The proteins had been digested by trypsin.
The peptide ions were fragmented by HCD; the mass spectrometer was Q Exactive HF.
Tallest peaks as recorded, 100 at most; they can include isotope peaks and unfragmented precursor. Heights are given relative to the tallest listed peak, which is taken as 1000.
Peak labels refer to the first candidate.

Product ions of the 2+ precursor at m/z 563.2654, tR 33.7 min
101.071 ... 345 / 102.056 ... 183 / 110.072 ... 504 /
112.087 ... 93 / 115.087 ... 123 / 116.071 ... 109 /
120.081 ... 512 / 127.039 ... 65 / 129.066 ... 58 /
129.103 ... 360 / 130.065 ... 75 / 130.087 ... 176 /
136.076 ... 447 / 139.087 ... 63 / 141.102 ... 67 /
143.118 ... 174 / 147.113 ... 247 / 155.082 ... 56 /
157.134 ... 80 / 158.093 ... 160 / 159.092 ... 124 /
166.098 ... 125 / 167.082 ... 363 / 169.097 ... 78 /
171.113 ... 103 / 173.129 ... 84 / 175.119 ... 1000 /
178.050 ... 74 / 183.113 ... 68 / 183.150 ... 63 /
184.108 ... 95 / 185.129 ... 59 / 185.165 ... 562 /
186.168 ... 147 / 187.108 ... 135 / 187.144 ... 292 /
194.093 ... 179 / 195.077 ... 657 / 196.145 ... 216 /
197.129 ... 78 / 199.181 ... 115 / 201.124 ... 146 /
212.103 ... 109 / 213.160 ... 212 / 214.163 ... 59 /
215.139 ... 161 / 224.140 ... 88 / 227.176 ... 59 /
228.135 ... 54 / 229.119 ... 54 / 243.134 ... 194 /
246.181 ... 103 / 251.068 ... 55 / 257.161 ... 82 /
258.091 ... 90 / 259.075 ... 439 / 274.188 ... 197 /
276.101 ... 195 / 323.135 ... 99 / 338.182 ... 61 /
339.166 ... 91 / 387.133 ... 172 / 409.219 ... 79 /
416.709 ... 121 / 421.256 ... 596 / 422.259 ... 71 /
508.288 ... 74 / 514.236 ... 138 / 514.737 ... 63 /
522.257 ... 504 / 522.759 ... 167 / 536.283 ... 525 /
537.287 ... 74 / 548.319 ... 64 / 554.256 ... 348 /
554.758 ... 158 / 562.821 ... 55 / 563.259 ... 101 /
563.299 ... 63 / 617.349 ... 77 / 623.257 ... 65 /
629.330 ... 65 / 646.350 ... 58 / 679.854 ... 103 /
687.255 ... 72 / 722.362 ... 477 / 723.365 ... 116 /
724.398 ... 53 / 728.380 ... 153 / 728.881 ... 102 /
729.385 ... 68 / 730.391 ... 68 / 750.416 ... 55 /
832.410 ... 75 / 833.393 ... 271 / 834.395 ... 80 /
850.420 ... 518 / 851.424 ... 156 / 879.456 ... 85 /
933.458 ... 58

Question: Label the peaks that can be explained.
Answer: a1 (101.071); imm R-NH3 (112.087); imm F (120.081); y1-NH3 (158.093); imm W (159.092); y1 (175.119); b2-CH4SO (212.103); y2-NH3 (257.161); b2-H2O (258.091); b2-NH3 (259.075); y2 (274.188); b2 (276.101); b3-NH3 (387.133); y6-H2O++ (416.709); y3 (421.256); y3 isotope (422.259); y4 (536.283); y4 isotope (537.287); prec-H2O++ (554.256); prec-H2O++ isotope (554.758); prec++ (563.259); b5-H2O (687.255); y5 (722.362); y5 isotope (723.365); y6-H2O (832.410); y6-NH3 (833.393); y6-NH3 isotope (834.395); y6 (850.420); y6 isotope (851.424); y7-CH4SO (933.458)

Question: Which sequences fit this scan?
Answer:
1. QM[Oxidation]QWDFVR: 0.99

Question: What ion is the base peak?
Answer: The ion y1 accounts for m/z 175.119: the last residue (R), charge 1+.

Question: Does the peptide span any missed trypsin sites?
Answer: The peptide contains none.

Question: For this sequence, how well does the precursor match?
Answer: The m/z calculates to 563.2609, so the error is +7.9 ppm.